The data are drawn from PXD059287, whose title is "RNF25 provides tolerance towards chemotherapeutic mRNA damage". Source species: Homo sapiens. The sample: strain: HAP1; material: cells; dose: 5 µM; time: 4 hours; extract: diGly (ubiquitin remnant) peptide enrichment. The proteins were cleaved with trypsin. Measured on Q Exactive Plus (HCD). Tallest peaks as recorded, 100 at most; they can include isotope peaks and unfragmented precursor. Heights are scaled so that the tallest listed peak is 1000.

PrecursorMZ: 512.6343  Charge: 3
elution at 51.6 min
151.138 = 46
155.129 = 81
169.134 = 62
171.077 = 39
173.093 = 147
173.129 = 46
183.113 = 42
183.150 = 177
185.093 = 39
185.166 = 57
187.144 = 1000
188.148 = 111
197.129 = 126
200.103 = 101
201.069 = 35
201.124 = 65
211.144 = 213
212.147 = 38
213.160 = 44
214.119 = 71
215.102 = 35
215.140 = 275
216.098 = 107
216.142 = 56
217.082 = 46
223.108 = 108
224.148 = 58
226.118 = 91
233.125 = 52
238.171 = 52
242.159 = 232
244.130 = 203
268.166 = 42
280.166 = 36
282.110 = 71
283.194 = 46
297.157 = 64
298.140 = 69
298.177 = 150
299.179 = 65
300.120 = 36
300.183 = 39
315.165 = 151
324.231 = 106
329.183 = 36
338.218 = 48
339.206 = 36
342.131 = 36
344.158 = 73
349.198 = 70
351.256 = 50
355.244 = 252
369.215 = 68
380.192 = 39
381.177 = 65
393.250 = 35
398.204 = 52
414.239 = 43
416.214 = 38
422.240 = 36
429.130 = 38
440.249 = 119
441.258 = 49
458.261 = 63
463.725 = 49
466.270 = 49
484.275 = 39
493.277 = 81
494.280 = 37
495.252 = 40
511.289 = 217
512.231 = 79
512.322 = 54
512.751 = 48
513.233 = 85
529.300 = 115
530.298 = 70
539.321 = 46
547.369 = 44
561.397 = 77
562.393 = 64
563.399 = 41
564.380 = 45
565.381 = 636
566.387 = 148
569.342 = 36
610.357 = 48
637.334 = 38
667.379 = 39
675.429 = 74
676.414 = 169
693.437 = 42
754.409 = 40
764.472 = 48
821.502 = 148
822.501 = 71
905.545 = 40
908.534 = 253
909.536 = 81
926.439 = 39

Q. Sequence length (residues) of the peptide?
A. The peptide has 16 residues.

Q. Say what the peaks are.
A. 155.129 [y1], 242.159 [y2], 355.244 [y3], 565.381 [y5], 283.194 [y5 2+], 693.437 [y6], 764.472 [y7], 821.502 [y8], 908.534 [y9], 441.258 [y14 3+], 215.140 [b2], 458.261 [b5], 529.300 [b6], 224.148 [y2-H2O], 338.218 [y3-NH3], 547.369 [y5-H2O], 675.429 [y6-H2O], 676.414 [y6-NH3], 197.129 [b2-H2O], 298.177 [b3-H2O], 369.215 [b4-H2O], 440.249 [b5-H2O], 610.357 [b7-H2O], 754.409 [b9-H2O], 187.144 [a2], 173.093 [internal-TA], 173.129 [internal-LS-CO], 183.113 [internal-LS-H2O], 183.150 [internal-PI-CO], 200.103 [internal-AQ], 201.124 [internal-LS], 211.144 [internal-PI], 214.119 [internal-AAA], 216.098 [internal-SGA], 226.118 [internal-QP], 244.130 [internal-TAA], 297.157 [internal-AQP], 315.165 [internal-TAAA], 324.231 [internal-PIL], 329.183 [internal-AAVS], 339.206 [internal-QPI], 344.158 [internal-SGAQ], 188.148 [a2 M+1], 212.147 [internal-PI M+1], 216.142 [b2 M+1], 299.179 [b3-H2O M+1], 566.387 [y5 M+1], 822.501 [y8 M+1], 909.536 [y9 M+1]

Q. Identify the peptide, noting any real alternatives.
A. TLTAAAVSGAQPILSK(+8.01) (prob. 99%)